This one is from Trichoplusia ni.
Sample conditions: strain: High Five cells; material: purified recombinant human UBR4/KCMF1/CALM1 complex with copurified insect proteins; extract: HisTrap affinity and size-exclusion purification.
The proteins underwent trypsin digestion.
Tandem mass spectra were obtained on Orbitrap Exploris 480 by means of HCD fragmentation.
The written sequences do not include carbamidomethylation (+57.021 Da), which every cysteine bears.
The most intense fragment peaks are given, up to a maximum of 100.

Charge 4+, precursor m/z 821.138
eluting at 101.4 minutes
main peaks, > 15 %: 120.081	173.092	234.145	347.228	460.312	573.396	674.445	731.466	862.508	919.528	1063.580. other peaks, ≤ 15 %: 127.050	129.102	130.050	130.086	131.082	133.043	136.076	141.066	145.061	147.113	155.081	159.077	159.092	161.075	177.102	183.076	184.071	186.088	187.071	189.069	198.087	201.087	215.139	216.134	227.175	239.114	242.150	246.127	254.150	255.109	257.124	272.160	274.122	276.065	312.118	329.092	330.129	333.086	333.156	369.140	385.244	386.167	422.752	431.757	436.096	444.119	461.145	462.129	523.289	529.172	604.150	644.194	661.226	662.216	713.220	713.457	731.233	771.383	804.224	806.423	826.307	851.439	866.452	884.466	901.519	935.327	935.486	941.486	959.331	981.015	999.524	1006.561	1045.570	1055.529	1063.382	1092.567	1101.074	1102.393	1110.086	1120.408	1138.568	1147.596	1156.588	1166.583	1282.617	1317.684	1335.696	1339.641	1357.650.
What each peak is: y1 (147.113), y2 (234.145), y3 (347.228), y4 (460.312), y5 (573.396), y6 (674.445), y7 (731.466), y8 (862.508), y8++ (431.757), y9 (919.528), y10 (1006.561), y11 (1063.580), y15 (1335.696), y23++ (1110.086), b2 (201.087), b3 (330.129), b8 (935.327), b9 (1063.382), b10 (1120.408), y1-H2O (129.102), y1-NH3 (130.086), y2-H2O (216.134), y7-H2O (713.457), y8-H2O++ (422.752), y9-H2O (901.519), y11-H2O (1045.570), y11-H2O++ (523.289), y12-NH3 (1147.596), y15-H2O (1317.684), y20-NH3++ (935.486), y21-NH3++ (999.524), y23-H2O++ (1101.074), b2-H2O (183.076), b3-H2O (312.118), b4-H2O (369.140), b5-H2O (529.172), b6-H2O (644.194), b7-H2O (804.224), b10-H2O (1102.393), a2 (173.092), int GS-H2O (127.050), int GT-CO (131.082), int GT-H2O (141.066), int GS (145.061), int GT (159.077), int GM-CO (161.075), int QG (186.088), int EG (187.071), int GM (189.069), int LT (215.139), int LL (227.175), int TH (239.114), int LQ (242.150), int CL-CO (246.127), int GTL-H2O (254.150), int GTL (272.160), int CL (274.122), int CD (276.065), int GCD (333.086), int QGF (333.156), int GTLL (385.244), int CDC (436.096), int EGCD (462.129), immonium F (120.081), immonium C(cam) (133.043)
Rank 1: EAEGCDCLQGFQLTHSLGGGTGSGMGTLLLSK (confidence 50%); else EAEGCDCLQGFQLTHSLGGGTGSGMGTLLISK (confidence 50%)
Leucine and isoleucine cannot be told apart here.